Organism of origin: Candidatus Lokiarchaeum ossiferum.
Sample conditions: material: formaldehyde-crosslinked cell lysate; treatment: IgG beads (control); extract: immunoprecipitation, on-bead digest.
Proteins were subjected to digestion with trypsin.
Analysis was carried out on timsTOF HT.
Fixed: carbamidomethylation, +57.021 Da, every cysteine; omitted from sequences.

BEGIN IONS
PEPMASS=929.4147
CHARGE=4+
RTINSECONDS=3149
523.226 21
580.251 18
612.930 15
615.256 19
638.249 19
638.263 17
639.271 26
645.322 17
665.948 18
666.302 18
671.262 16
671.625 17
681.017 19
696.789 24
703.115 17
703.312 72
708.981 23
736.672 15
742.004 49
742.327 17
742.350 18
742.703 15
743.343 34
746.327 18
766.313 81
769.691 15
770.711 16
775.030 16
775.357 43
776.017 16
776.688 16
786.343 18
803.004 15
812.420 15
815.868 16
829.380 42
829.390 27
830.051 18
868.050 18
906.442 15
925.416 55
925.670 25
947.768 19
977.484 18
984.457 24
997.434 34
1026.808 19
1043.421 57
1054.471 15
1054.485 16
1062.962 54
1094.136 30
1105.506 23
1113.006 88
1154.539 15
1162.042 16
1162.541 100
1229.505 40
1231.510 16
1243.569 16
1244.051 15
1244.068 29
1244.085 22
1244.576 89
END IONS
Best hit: MYFLTAHHCGM[Oxidation]GTASTAASIVVYWNYQN[Deamidated]STCR (50%) or M[Oxidation]YFLTAHHCGMGTASTAASIVVYWNYQN[Deamidated]STCR (25%) or MYFLTAH[Oxidation]HCGMGTASTAASIVVYWNYQN[Deamidated]STCR (5%) or MYFLTAHH[Oxidation]CGMGTASTAASIVVYWNYQN[Deamidated]STCR (5%)
These differ only in where the modification sits.
Species: Achromobacter lyticus; Observed mass: 3713.630 Da
Fragment assignments (first sequence):
| m/z | ion |
|---|---|
| 523.23 | y(4) |
| 615.26 | y(9)++ |
| 638.26 | y(5) |
| 696.79 | y(10)++ |
| 708.98 | b(20)+++ |
| 742.00 | b(21)+++ |
| 746.33 | y(11)++ |
| 766.31 | y(6) |
| 775.03 | b(22)+++ |
| 829.38 | b(23)+++ |
| 997.43 | b(19)-H2O++ |
| 1043.42 | y(8) |
| 1062.96 | b(20)++ |
| 1162.04 | b(22)++ |
| 1229.51 | y(9) |
| 1243.57 | b(23)++ |
| 1244.07 | b(23)++ isotope |